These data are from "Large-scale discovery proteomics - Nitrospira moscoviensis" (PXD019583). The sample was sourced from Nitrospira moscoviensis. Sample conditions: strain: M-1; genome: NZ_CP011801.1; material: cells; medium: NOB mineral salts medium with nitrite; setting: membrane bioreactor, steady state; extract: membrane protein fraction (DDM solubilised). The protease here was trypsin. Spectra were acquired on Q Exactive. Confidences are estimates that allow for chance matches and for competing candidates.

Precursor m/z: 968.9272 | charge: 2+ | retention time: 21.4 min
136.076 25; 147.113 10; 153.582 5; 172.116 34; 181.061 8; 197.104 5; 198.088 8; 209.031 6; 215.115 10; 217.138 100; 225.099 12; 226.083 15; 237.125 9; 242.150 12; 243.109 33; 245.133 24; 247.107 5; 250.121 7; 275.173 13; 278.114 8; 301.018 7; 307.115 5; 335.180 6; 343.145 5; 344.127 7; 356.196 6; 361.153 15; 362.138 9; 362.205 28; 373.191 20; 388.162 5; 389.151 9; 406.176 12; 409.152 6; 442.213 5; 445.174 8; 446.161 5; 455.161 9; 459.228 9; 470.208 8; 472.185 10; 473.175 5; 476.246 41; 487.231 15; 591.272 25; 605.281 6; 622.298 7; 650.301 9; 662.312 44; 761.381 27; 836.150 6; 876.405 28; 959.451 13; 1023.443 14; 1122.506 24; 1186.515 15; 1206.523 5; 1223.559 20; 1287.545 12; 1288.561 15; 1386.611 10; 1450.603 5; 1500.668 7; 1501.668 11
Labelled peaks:
147.113	y1
275.173	y3
362.205	y4
476.246	y5
591.272	y6
662.312	y7
761.381	y8
876.405	y9
1023.443	y10
1186.515	y11
1287.545	y12
1450.603	y13
245.133	b2
373.191	b3
487.231	b4
650.301	b5
459.228	y5-NH3
959.451	y10-CH4SO
1122.506	y11-CH4SO
1223.559	y12-CH4SO
1386.611	y13-CH4SO
1500.668	y14-CH4SO
470.208	b4-NH3
217.138	a2
622.298	a5
215.115	internal-QN-CO
242.150	internal-IQ
243.109	internal-QN
250.121	internal-NY-CO
278.114	internal-NY
356.196	internal-IQN
362.138	internal-M(ox)DV
406.176	internal-QNY
136.076	Imm-Y
1501.668	y14-CH4SO 13C
What it could be: {"MIQNYTYM(ox)DVADNSGAK": "confident"}
Modifications: oxidation on M8; Chemical formula: C81H125N21O30S2; Monoisotopic mass: 1935.8343 Da; Precursor mass error: +2.9 ppm; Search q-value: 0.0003; Protein match: Large ribosomal subunit protein uL14 (rplN, A0A0K2G9V3); Protein's organism: Nitrospira moscoviensis; Measured neutral mass: 1935.840 Da